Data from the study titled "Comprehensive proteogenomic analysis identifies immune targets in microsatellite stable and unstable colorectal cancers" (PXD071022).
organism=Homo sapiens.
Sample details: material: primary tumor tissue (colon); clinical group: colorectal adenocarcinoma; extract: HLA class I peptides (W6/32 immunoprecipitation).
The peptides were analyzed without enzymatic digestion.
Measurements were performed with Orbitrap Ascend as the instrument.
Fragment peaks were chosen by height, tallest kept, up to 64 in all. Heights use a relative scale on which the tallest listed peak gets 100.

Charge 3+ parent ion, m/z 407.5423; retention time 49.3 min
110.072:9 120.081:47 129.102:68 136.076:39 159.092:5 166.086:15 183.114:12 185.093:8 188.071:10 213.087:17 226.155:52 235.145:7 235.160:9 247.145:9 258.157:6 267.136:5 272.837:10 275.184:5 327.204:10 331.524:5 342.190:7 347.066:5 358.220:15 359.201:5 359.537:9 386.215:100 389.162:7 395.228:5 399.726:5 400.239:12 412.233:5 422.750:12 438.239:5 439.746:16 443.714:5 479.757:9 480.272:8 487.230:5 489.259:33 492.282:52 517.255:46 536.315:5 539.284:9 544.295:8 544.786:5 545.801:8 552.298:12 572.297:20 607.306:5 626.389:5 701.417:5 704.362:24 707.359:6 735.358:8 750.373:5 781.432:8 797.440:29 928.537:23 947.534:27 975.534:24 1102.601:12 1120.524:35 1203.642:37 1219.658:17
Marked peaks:
m/z 120.081: Imm-F
m/z 166.086: y1
m/z 258.157: b2
m/z 267.136: y2
m/z 327.204: PKT internal
m/z 358.220: a3
m/z 386.215: b3
m/z 395.228: y3
m/z 489.259: a4
m/z 492.282: y4
m/z 517.255: b4
m/z 539.284: PDPKT internal
m/z 607.306: y5
m/z 704.362: y6
Best hit: RTQMPDPKTF [99%]
Mods: none; Molecular formula: C53H85N15O16S; Monoisotopic mass: 1219.6019 Da; Bond coverage: 8 of 9; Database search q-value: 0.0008; Protein match: Zinc finger protein 706 (ZNF706, Q9Y5V0); Taxon: Homo sapiens; Precursor neutral mass: 1219.605 Da; Residues whose order the peaks leave open: R1-T2